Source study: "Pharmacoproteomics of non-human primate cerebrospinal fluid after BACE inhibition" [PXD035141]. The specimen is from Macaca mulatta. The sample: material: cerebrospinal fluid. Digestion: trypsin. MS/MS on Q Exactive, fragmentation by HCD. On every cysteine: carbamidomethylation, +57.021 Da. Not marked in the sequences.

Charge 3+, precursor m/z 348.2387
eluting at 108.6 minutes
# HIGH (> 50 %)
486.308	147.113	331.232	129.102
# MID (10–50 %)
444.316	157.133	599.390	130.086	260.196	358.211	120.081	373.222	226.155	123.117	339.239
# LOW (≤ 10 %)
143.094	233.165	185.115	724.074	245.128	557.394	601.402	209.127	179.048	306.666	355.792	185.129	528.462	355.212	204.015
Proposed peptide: KPFLLLAIK (99%)
Mods: none
Formula: C53H91N11O10
Calculated monoisotopic mass: 1041.6950 Da
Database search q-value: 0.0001
Protein match: Hexosyltransferase (B3GNT2, F7AT08)
Species: Macaca mulatta
Observed mass: 1041.694 Da
Interpreted peaks: 120.08 (Imm-F), 129.10 (y1-18), 130.09 (y1-17), 147.11 (y1), 157.13 (internal LA-28), 185.13 (internal LA), 209.13 (b2-17), 226.16 (b2), 245.13 (internal PF), 260.20 (y2), 331.23 (y3), 355.21 (b3-18), 358.21 (internal PFL), 373.22 (b3), 444.32 (y4), 486.31 (b4), 599.39 (b5)